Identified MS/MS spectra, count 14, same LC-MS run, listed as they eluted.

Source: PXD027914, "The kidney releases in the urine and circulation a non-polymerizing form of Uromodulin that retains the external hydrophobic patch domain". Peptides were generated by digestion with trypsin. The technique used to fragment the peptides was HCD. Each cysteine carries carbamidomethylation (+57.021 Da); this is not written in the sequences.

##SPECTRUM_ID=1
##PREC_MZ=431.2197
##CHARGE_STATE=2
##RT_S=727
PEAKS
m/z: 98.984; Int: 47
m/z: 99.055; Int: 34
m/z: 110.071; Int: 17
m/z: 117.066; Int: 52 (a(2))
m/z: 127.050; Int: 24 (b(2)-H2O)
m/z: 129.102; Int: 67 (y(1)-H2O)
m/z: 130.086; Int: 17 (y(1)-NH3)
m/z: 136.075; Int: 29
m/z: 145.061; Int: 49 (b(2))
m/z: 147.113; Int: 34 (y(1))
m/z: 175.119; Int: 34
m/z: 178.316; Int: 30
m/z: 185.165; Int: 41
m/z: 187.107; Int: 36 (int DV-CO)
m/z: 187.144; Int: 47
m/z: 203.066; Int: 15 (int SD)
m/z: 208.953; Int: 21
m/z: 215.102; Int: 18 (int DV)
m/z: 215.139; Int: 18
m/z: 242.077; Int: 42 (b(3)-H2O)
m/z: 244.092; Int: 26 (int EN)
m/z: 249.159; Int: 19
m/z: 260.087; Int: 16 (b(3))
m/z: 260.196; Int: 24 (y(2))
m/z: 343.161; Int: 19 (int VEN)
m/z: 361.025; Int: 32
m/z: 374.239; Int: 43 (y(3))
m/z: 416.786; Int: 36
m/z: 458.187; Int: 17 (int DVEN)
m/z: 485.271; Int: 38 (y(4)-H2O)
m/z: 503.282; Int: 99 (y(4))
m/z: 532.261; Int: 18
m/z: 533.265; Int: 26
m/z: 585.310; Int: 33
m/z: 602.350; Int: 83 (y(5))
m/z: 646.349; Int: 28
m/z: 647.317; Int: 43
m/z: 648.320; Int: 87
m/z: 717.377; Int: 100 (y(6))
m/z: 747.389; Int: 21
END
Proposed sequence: GSDVENLK
Estimated probability: 0.99
Intensity explained: 55%; Order not fixed by the main ion series: G1-S2

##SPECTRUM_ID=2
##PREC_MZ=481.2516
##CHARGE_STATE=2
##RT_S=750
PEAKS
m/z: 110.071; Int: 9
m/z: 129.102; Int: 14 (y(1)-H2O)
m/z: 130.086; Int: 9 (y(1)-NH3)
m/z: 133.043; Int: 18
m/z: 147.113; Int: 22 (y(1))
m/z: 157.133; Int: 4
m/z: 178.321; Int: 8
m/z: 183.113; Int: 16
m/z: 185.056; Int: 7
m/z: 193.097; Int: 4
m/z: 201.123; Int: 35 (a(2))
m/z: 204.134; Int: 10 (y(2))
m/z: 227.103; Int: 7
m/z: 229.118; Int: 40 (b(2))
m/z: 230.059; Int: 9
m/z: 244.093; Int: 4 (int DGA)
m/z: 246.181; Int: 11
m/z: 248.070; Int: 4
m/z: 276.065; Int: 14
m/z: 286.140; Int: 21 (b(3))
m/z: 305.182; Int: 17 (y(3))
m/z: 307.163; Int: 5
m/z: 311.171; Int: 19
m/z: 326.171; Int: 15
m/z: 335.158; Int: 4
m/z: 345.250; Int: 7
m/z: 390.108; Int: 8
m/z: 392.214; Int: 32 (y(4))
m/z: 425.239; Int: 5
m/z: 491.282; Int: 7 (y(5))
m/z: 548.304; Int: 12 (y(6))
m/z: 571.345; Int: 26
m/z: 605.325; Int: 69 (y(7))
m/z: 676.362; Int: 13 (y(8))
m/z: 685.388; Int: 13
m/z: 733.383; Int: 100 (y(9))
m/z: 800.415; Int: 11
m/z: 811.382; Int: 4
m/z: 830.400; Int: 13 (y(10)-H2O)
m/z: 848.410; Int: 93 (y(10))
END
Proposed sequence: IDGAGGVSTGK
Estimated probability: 0.99
Intensity explained: 69%; Order not fixed by the main ion series: none
Further peaks fit a co-eluting peptide: CDNPEVVK, 2+, precursor 480.73. Ions: y(2) (246.181), b(2) (276.065), y(3) (345.250), b(3) (390.108), y(5) (571.345), y(6) (685.388), y(7) (800.415)

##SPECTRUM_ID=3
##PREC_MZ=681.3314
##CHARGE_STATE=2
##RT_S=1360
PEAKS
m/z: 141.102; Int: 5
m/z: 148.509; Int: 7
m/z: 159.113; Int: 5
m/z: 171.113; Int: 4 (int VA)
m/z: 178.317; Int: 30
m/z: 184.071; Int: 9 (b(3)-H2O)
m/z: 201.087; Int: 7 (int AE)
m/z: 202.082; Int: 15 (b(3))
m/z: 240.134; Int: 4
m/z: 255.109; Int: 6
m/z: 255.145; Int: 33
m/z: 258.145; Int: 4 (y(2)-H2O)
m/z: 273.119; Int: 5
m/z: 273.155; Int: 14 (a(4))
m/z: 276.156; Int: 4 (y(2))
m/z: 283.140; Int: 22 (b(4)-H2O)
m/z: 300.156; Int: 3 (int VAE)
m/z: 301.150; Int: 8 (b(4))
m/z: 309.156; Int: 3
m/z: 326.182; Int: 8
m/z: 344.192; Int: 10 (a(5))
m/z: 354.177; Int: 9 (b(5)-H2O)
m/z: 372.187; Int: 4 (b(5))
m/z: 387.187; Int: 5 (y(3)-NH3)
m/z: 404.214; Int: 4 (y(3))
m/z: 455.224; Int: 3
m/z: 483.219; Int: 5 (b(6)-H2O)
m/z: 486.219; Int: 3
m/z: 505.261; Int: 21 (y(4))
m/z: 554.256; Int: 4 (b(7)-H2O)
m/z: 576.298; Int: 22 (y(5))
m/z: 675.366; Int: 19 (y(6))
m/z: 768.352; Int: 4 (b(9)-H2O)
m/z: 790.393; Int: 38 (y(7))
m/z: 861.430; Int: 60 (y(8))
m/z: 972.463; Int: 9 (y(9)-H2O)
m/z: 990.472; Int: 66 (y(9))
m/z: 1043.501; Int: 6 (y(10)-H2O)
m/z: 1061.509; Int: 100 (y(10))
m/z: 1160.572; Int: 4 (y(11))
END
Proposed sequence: GGSVAEADVATQEK
Estimated probability: 0.99
Intensity explained: 81%; Order not fixed by the main ion series: G1-S3, E13-K14

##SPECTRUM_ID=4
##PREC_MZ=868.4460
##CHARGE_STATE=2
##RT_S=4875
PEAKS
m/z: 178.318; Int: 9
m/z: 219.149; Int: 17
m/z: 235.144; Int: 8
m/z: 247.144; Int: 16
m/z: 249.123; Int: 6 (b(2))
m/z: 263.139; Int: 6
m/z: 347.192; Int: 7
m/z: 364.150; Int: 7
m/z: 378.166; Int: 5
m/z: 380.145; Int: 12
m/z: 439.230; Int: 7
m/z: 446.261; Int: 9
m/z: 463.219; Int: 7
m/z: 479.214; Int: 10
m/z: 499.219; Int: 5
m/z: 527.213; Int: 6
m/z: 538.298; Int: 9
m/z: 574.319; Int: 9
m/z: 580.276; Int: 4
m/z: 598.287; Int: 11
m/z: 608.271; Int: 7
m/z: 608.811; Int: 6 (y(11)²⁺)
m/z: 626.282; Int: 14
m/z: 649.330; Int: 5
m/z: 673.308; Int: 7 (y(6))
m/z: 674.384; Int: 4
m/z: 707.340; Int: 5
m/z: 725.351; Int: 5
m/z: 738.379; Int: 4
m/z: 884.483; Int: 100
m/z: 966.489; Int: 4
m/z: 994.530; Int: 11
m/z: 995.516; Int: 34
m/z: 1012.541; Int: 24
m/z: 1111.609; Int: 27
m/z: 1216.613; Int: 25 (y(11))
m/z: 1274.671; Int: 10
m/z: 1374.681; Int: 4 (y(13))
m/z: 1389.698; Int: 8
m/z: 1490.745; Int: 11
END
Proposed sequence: FTLGTPGYLIHGSNMK
Estimated probability: 0.90
Intensity explained: 10%; Order not fixed by the main ion series: F1-T2, G4-T5, P6-I10, H11-K16
Further peaks fit a co-eluting peptide: VFTDYVQPNVQVAEK, 2+, precursor 868.95. Ions: b(2) (247.144), y(3) (347.192), y(4) (446.261), b(4) (463.219), y(5) (574.319), b(5) (626.282), b(6) (725.351), y(8) (884.483), y(9) (1012.541), y(10) (1111.609), y(11) (1274.671), y(12) (1389.698), y(13) (1490.745)

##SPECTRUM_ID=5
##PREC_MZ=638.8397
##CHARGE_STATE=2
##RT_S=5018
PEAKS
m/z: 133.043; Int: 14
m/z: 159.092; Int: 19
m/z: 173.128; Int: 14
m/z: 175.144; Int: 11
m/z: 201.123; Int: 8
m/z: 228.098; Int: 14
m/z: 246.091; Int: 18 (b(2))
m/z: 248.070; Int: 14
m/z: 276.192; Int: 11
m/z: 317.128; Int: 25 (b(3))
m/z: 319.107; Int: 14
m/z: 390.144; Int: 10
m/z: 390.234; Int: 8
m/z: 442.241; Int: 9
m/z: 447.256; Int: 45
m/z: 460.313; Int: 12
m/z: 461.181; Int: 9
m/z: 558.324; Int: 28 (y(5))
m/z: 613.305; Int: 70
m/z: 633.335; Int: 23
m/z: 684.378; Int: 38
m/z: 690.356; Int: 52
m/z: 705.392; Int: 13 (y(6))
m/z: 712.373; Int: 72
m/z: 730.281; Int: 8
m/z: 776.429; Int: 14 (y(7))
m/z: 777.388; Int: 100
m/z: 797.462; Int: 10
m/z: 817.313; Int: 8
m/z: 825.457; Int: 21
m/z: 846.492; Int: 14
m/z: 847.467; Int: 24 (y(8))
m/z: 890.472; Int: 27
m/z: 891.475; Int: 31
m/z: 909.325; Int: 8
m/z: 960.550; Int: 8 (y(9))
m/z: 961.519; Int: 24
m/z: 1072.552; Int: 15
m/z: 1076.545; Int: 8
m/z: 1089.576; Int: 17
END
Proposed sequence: MNALAAFPINSK
Estimated probability: 0.90
Intensity explained: 15%; Order not fixed by the main ion series: M1-N2, P8-K12

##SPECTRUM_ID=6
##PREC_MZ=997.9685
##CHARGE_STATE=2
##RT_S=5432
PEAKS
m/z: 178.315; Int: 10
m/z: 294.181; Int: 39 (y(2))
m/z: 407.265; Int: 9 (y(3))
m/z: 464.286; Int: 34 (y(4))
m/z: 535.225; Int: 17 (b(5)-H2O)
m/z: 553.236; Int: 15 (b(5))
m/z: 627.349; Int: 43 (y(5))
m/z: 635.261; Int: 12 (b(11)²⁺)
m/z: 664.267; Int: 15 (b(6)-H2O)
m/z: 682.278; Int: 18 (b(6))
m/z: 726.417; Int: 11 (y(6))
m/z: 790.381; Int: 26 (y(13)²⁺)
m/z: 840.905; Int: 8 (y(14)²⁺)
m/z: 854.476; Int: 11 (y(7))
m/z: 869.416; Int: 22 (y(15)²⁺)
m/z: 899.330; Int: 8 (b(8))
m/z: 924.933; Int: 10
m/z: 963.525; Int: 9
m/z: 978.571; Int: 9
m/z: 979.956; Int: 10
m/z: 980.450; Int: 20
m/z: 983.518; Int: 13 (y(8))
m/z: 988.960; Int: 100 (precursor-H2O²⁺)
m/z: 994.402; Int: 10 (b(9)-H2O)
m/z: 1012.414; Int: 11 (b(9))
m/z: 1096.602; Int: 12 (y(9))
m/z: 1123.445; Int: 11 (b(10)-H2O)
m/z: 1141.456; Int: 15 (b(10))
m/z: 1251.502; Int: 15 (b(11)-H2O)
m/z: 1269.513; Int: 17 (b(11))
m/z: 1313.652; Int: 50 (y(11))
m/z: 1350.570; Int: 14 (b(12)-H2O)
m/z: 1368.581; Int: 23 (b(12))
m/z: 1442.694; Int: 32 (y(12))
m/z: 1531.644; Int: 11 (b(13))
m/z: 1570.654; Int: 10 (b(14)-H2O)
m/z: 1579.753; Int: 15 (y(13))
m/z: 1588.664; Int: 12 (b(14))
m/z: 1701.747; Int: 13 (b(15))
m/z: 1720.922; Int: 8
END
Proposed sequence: EQGTHEGCIEQVYGLFK
Estimated probability: 0.99
Intensity explained: 90%; Order not fixed by the main ion series: E1-Q2, G7-C8, F16-K17

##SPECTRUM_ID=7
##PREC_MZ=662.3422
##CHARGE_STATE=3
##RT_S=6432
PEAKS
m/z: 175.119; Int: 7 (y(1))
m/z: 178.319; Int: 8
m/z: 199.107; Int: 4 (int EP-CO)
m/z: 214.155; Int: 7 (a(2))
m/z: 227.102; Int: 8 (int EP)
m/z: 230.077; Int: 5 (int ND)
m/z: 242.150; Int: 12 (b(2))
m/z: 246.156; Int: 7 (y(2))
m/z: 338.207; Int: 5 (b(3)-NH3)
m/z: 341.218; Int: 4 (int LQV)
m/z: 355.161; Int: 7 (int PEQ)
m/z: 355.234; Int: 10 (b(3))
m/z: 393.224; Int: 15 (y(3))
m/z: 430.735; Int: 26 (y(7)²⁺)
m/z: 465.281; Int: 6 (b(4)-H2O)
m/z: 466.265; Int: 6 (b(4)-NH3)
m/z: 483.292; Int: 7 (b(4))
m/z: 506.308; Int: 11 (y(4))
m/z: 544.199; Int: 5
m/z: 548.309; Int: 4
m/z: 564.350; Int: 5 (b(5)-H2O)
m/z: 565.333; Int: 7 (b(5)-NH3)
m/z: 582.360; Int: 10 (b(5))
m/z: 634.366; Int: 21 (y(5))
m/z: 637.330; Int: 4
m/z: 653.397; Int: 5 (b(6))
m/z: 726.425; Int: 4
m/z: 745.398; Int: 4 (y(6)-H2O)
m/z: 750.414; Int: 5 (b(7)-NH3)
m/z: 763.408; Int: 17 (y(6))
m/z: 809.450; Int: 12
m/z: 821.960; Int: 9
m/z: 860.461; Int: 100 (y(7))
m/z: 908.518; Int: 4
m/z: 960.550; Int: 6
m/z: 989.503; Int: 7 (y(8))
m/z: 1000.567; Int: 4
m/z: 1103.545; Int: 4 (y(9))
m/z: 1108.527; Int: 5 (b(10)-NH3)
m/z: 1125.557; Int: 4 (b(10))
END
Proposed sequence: QLLQVANDNEPEQLFAR
Estimated probability: 0.99
Intensity explained: 85%; Order not fixed by the main ion series: Q1-L2, N7-D8

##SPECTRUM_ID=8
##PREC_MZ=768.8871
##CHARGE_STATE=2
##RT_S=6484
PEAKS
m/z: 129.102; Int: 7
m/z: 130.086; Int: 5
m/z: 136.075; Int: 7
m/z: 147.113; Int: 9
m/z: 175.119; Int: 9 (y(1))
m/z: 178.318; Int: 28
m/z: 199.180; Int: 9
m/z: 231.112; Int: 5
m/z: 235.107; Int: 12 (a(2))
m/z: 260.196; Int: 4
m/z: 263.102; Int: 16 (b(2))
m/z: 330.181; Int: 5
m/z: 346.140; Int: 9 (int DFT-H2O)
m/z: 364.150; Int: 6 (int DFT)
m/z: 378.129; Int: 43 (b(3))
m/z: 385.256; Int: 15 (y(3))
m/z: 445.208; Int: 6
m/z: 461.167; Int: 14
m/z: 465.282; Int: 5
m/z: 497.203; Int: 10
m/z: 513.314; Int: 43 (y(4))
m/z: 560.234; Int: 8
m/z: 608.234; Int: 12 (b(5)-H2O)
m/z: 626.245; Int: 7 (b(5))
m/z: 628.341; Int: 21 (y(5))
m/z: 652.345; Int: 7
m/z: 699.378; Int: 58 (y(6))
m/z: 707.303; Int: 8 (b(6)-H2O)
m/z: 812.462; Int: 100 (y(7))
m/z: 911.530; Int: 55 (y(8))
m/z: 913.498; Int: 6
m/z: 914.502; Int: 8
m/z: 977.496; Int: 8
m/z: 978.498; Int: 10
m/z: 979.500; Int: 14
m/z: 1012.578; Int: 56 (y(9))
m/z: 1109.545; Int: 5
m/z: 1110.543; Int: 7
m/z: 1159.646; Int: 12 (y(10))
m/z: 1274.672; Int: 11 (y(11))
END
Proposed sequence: FDDFTVIADQPIR
Estimated probability: 0.99
Intensity explained: 72%; Order not fixed by the main ion series: F1-D2, P11-I12

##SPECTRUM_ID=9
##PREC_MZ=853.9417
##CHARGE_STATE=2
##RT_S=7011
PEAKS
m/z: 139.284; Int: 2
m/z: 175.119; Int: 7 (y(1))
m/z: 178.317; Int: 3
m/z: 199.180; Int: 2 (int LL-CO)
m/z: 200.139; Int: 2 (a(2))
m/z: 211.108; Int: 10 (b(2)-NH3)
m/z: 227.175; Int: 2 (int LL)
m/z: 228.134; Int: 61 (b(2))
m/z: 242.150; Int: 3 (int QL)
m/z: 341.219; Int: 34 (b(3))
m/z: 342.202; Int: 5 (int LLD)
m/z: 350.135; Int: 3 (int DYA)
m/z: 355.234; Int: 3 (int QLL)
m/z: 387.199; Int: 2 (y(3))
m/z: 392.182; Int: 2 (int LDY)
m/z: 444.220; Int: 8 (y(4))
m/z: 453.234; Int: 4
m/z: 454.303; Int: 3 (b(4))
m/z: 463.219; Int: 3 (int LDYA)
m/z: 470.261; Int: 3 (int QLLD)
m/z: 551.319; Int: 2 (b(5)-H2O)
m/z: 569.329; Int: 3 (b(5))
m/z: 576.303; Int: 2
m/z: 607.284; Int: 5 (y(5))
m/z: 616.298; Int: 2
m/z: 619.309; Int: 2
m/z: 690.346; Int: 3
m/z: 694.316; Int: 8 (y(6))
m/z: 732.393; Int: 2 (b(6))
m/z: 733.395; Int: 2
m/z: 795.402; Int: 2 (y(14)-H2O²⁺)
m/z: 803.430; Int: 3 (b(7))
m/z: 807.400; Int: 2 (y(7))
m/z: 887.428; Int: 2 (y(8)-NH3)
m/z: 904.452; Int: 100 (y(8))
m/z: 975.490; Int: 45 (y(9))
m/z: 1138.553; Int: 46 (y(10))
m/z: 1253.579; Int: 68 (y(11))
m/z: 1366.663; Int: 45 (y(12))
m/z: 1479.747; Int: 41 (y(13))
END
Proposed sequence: VQLLDYAPLSYGPDR
Estimated probability: 0.99
Intensity explained: 96%; Order not fixed by the main ion series: V1-Q2, P13-D14

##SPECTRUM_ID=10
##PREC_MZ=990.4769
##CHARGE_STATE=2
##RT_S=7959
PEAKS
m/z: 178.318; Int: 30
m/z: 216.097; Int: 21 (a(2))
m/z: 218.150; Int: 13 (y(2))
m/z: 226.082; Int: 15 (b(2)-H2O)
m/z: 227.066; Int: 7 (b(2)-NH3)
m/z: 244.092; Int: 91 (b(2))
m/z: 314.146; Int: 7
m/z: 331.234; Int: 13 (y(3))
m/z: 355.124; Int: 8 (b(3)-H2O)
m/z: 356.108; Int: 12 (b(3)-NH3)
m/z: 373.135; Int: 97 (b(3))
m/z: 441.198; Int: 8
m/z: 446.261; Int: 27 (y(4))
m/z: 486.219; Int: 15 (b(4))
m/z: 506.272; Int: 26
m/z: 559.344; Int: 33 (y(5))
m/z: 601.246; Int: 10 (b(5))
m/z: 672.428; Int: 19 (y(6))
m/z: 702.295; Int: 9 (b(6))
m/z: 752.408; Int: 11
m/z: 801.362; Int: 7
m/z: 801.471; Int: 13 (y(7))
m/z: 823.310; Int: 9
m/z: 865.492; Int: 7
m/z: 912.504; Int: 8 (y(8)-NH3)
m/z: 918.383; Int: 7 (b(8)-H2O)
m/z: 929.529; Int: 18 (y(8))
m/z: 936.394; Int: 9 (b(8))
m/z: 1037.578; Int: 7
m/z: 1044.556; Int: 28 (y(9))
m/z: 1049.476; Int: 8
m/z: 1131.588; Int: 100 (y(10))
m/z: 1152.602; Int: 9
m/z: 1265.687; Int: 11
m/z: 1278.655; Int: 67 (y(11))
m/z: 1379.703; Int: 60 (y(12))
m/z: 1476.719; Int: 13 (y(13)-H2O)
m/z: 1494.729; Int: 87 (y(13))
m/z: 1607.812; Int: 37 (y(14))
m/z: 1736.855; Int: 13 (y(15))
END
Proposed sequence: NEELDTFSDQEILDLAK
Estimated probability: 0.99
Intensity explained: 86%; Order not fixed by the main ion series: N1-E2, A16-K17

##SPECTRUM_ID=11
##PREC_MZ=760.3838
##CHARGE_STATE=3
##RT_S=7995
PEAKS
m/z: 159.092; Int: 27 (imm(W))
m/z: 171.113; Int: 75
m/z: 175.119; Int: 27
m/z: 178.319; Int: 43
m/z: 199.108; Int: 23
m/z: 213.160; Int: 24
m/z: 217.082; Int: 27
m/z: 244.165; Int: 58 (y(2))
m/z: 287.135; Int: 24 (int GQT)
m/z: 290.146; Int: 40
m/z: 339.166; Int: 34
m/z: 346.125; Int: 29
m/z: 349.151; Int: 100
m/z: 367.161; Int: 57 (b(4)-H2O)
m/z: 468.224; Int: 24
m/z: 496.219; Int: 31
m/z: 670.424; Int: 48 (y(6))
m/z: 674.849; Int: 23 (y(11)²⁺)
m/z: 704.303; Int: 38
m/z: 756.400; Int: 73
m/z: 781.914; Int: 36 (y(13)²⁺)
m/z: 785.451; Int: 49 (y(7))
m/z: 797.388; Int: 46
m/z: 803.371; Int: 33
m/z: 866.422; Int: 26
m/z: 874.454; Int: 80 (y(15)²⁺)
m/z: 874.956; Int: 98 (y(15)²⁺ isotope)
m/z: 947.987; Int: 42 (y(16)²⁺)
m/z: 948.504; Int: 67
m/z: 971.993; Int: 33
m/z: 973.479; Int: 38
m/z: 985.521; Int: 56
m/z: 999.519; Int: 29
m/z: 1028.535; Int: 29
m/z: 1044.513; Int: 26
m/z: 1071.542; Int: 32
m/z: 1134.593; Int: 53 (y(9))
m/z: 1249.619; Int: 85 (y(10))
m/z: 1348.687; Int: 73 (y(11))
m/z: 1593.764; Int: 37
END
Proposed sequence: EGPTFGQTIVDWYDGLKQPK
Estimated probability: 0.99
Intensity explained: 42%; Order not fixed by the main ion series: E1-T4, G6-Q7, T8-I9, W12-Y13, G15-Q18, P19-K20

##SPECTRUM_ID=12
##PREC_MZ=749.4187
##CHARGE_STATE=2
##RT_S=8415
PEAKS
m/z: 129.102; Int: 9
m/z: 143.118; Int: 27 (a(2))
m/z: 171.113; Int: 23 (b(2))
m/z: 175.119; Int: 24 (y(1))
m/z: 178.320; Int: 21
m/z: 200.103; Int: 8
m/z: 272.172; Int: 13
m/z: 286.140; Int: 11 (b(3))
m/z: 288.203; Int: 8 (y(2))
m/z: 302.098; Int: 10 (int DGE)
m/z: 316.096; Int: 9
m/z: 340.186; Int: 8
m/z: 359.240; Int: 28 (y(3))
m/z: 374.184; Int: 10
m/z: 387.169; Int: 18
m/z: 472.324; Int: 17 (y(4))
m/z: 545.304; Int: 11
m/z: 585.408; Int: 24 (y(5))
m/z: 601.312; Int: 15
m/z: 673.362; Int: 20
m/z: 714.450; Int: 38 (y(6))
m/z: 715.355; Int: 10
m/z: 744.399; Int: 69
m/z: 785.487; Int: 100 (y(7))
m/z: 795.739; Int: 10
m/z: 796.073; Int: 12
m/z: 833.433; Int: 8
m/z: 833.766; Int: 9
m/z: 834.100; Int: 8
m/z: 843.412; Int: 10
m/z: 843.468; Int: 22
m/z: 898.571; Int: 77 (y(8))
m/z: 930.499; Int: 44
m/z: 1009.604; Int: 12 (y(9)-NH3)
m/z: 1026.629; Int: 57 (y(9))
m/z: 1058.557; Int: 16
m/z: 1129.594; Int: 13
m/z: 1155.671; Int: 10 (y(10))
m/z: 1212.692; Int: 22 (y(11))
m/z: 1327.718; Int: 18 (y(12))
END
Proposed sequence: GLDGEQLAELIALR
Estimated probability: 0.99
Intensity explained: 57%; Order not fixed by the main ion series: G1-L2

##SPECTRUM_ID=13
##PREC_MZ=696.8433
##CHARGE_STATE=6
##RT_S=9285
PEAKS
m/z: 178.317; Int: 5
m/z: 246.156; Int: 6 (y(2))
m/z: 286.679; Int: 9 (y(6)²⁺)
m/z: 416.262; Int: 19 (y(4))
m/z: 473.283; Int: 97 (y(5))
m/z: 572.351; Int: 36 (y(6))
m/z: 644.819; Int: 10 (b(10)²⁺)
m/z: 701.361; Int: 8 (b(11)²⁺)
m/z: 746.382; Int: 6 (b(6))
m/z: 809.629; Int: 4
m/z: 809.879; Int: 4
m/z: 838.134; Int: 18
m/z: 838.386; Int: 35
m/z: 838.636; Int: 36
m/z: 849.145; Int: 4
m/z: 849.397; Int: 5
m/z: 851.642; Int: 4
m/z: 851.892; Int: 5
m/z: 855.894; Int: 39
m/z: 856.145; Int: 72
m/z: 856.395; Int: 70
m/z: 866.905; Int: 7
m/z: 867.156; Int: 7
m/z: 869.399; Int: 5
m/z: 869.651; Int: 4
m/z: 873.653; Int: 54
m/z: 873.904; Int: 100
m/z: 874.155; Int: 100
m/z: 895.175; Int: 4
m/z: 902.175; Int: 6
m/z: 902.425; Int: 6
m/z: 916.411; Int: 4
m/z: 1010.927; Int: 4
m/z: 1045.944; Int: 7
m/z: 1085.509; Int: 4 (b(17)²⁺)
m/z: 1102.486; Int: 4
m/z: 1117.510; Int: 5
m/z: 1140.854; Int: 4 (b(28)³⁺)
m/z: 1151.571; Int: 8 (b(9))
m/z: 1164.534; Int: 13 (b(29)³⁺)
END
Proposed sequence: RPYTLDYIEHIFTEFDELHGDRHFSDDAAIVGGIAR
Estimated probability: 0.90
Intensity explained: 26%; Order not fixed by the main ion series: R1-D6, Y7-E9, F12-E17, L18-A28, G33-I34, A35-R36

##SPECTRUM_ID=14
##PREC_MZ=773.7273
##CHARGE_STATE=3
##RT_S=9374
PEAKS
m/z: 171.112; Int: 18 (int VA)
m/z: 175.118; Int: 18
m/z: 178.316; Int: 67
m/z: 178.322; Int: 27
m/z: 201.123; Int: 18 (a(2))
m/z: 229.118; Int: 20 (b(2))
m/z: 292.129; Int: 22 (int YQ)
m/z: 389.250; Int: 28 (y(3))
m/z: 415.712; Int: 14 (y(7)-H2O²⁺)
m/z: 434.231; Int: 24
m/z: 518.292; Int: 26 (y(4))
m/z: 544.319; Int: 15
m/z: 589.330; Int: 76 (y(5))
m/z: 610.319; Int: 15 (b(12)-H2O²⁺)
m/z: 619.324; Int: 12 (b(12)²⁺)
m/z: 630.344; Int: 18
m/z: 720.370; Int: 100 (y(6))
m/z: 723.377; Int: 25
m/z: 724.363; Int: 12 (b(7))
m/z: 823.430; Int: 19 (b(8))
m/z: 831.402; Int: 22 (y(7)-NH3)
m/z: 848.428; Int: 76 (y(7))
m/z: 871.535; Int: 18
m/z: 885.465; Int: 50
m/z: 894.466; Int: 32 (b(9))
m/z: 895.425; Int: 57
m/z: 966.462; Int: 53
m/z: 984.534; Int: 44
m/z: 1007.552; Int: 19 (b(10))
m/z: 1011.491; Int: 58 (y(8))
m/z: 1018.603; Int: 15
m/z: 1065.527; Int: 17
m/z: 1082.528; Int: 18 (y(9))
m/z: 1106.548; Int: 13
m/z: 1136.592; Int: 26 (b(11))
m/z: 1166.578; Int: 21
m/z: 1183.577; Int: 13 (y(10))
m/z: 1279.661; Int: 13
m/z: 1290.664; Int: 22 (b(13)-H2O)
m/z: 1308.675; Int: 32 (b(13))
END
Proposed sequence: IDTGSLHVALETAYQMAETRI
Estimated probability: 0.99
Intensity explained: 58%; Order not fixed by the main ion series: I1-D2, T3-H7, T19-I21